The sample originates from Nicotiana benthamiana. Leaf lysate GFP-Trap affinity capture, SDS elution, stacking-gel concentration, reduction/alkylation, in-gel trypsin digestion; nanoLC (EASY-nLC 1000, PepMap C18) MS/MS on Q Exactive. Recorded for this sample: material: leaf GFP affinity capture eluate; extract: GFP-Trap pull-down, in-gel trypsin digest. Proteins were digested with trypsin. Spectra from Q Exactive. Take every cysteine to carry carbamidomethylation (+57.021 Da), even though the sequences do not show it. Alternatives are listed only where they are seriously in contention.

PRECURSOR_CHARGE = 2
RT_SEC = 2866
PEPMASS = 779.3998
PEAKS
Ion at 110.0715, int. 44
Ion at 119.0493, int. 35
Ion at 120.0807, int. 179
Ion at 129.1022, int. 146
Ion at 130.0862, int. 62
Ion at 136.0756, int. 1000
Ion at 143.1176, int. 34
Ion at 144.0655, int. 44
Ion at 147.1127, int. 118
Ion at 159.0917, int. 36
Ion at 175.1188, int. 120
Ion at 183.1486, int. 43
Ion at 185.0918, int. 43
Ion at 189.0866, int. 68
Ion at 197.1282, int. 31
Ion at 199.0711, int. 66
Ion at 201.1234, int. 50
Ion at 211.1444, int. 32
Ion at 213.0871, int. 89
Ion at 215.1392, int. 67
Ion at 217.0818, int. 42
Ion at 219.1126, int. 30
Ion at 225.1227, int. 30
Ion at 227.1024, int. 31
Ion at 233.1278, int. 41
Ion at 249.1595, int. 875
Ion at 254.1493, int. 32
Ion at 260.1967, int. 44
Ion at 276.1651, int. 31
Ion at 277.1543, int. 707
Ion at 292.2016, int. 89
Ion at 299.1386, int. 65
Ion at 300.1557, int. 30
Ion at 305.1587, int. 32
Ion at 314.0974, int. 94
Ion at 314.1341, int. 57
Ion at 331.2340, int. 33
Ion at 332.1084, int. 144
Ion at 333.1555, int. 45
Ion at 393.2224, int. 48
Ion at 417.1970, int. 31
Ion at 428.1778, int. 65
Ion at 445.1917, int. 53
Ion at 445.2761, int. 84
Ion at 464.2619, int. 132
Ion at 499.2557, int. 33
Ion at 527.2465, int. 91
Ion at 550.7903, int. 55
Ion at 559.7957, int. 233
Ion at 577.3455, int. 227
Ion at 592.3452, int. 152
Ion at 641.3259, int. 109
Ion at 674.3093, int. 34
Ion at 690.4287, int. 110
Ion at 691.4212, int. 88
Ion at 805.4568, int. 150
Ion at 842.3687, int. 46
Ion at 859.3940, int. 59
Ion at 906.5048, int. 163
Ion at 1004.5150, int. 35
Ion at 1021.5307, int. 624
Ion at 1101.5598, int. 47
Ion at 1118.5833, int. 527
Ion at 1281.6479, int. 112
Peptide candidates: {"IYYPDTNVFNALK": "confident"}
Calculated monoisotopic mass: 1556.7875 Da
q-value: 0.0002
Residues whose order the peaks leave open: I1-Y2, N7-V8
Ion assignments: Imm-F 120.0807 | y1-H2O 129.1022 | y1-NH3 130.0862 | Imm-Y 136.0756 | y1 147.1127 | int. PD-CO 185.0918 | int. DT-CO 189.0866 | int. DT-H2O 199.0711 | int. PD 213.0871 | int. DT 217.0818 | a2 249.1595 | y2 260.1967 | b2 277.1543 | int. PDT 314.1341 | y3 331.2340 | int. FNA 333.1555 | int. PDTN 428.1778 | y4 445.2761 | int. PDTNV 527.2465 | y10-H2O 2+ 550.7903 | y10 2+ 559.7957 | y5 592.3452 | y11 2+ 641.3259 | int. PDTNVF 674.3093 | y7 805.4568 | y8 906.5048 | y9 1021.5307 | y10-NH3 1101.5598 | y10 1118.5833 | y11 1281.6479